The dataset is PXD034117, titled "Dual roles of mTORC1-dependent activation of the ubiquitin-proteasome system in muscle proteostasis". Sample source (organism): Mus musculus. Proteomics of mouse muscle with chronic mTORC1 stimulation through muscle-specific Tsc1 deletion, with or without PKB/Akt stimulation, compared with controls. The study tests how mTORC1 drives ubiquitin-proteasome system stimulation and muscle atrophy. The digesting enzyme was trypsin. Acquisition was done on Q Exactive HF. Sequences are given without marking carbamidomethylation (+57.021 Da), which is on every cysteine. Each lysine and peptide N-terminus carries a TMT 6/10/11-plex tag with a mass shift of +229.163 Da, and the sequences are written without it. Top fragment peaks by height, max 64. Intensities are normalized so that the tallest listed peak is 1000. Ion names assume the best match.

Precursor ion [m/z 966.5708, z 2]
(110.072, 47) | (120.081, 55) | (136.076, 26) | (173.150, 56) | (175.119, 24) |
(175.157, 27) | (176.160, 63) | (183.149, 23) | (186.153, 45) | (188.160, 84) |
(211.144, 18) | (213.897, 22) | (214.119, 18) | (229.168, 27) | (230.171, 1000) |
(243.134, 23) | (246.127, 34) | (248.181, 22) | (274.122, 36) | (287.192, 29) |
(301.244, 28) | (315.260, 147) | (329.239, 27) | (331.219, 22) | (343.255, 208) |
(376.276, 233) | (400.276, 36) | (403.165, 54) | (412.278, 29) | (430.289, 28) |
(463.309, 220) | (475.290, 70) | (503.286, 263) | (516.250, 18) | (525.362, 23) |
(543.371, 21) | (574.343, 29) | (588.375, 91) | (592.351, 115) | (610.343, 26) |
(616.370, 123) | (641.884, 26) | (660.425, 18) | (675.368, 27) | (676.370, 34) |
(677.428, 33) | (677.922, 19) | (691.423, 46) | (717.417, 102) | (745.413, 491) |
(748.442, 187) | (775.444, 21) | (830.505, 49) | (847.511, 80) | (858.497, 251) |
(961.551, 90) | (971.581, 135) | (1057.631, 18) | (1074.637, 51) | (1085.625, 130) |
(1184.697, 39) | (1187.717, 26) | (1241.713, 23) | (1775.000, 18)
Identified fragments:
376.276,y(1)+ +K
463.309,y(2)+ +S
592.351,y(3)+ +E
691.423,y(4)+ +V
748.442,y(5)+ +G
847.511,y(6)+ +V
961.551,y(7)+ +N
1074.637,y(8)+ +L
1187.717,y(9)+ +L
343.255,b(1)+ +L
503.286,b(2)+ +C
616.370,b(3)+ +L
745.413,b(4)+ +E
858.497,b(5)+ +L
971.581,b(6)+ +L
1085.625,b(7)+ +N
1184.697,b(8)+ +V
1241.713,b(9)+ +G
574.343,y(3)-H2O+
315.260,a(1)+
475.290,a(2)+
588.375,a(3)+
717.417,a(4)+
830.505,a(5)+
1057.631,a(7)+
214.119,int NV
243.134,int LE
246.127,int CL-CO
274.122,int CL
403.165,int CLE
516.250,int CLEL
230.171,tag ion
Assignment: LCLELLNVGVESK
Posterior probability: 99%
Other possibilities: nothing close
Modified residues: only the fixed ones | Elemental formula: C80[13C]8H152N18[15N]2O25S | Calculated mass: 1931.1167 Da | Cleavages seen: 12 of 12 | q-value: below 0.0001 | Precursor neutral mass: 1931.127 Da | Residues whose order the peaks leave open: none